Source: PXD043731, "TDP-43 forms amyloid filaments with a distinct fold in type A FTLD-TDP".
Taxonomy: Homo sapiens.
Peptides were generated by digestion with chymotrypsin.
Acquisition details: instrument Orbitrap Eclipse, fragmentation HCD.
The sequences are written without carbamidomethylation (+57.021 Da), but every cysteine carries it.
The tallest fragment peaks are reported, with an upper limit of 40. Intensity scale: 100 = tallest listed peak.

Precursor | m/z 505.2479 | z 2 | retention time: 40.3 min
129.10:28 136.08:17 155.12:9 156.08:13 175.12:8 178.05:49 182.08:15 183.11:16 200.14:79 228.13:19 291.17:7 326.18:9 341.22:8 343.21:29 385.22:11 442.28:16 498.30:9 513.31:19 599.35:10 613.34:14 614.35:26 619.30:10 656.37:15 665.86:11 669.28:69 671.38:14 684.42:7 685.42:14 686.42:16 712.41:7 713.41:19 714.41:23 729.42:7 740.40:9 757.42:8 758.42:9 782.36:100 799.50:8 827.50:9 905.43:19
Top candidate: NLLGRCNY, 0.90
Calculated mass: 1008.4811 Da
Precursor error: +0.1 ppm
Matched intensity: 39%
Bond coverage: 3 of 7
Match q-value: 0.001
From protein: Zinc finger CCCH-type antiviral protein 1 (ZC3HAV1, Q7Z2W4)
Position in protein: 91-98
Observed mass: 1008.481 Da
Residues whose order the peaks leave open: N1-L2, G4-N7
Annotated peaks:
Y immonium 136.08
y1 182.08
a2 200.14
b2 228.13
b3 341.22
y5 669.28
y6 782.36